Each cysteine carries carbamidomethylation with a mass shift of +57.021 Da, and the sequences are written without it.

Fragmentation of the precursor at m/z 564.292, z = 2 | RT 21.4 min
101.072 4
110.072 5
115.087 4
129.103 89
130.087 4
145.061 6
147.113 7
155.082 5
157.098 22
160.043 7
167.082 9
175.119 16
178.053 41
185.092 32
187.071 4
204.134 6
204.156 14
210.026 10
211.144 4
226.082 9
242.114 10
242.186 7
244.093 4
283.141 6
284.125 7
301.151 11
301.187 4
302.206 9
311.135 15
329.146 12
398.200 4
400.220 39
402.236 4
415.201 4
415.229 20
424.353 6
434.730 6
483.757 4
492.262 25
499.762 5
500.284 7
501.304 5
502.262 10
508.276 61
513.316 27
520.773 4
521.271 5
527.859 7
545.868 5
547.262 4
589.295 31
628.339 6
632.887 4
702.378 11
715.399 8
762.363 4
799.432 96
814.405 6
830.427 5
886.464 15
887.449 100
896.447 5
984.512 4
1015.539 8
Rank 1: SGPSPLSSPNGK
Estimated confidence: probable, 90%
Molecular formula: C47H78N14O18
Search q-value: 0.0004
Taxon: Homo sapiens
Peak annotations: {"147.113": "y1", "204.134": "y2", "415.229": "y4", "502.262": "y5", "589.295": "y6", "702.378": "y7", "799.432": "y8", "400.220": "y8²⁺", "886.464": "y9", "492.262": "y10²⁺", "520.773": "y11²⁺", "145.061": "b2", "242.114": "b3", "329.146": "b4", "129.103": "y1-H2O", "130.087": "y1-NH3", "301.151": "y3-NH3", "398.200": "y4-NH3", "434.730": "y9-H2O²⁺", "311.135": "b4-H2O", "521.271": "b6-H2O"}

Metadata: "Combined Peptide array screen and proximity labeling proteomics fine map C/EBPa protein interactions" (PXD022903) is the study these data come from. The sample comes from Homo sapiens. Proteolysis was carried out with trypsin. Fragmented by HCD.